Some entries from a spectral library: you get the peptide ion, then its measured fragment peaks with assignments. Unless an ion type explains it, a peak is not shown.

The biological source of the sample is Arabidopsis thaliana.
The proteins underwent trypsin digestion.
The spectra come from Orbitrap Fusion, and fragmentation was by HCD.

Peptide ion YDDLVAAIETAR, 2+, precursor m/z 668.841
(136.0752, 28) = Y immonium
(175.1187, 7) = y1
(201.1227, 5) = int(DL-CO)
(229.1180, 7) = int(DL)
(251.1022, 6) = a2
(279.0974, 11) = b2
(344.1447, 8) = int(DDL)
(347.2030, 6) = y3
(394.1244, 60) = b3
(443.2105, 4) = int(DDLV)
(476.2455, 9) = y4
(479.2130, 12) = a4
(507.2082, 10) = b4
(589.3297, 14) = y5
(642.3544, 8) = y6-H2O
(660.3668, 30) = y6
(731.4030, 100) = y7
(830.4716, 51) = y8
(943.5535, 10) = y9
(1058.5814, 16) = y10
(1173.6086, 7) = y11
P(correct): 99%